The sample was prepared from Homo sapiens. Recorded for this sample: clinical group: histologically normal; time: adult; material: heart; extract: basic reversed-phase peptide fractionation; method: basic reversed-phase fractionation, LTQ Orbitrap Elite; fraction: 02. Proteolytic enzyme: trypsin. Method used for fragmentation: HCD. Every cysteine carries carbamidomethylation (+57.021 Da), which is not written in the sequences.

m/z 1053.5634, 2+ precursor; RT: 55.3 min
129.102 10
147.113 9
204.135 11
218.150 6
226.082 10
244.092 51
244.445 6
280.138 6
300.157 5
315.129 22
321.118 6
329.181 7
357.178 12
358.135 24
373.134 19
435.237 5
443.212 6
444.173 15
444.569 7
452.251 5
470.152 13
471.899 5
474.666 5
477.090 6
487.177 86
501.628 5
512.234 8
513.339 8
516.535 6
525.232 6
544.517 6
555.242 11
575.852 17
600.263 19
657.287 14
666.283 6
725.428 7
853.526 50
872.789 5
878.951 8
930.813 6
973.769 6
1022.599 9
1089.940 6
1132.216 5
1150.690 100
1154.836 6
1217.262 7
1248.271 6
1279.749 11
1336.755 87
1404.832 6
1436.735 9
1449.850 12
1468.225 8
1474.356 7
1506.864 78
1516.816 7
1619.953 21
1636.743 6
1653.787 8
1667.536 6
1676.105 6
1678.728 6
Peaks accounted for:
| m/z | ion |
|---|---|
| 129.10 | y1-H2O |
| 147.11 | y1 |
| 218.15 | y2 |
| 226.08 | b2-H2O |
| 244.09 | b2 |
| 300.16 | internal EIG |
| 357.18 | internal NEI |
| 358.14 | b3 |
| 373.13 | internal ENE |
| 470.15 | b4-NH3 |
| 487.18 | b4 |
| 513.34 | y5 |
| 575.85 | y11 2+ |
| 600.26 | b5 |
| 657.29 | b6 |
| 725.43 | y14 2+ |
| 853.53 | y8 |
| 1150.69 | y11 |
| 1279.75 | y12 |
| 1336.76 | y13 |
| 1449.85 | y14 |
| 1506.86 | y15 |
| 1619.95 | y16 |
Call: (carb)-AENEIGIGEPSLPSRPVVAK, probability 99%
Formula: C91H152N26O31
Intensity explained: 70%
Bonds covered: 12 of 19
Residues whose order the peaks leave open: A1-E2, P10-L12, P13-R15, P16-V18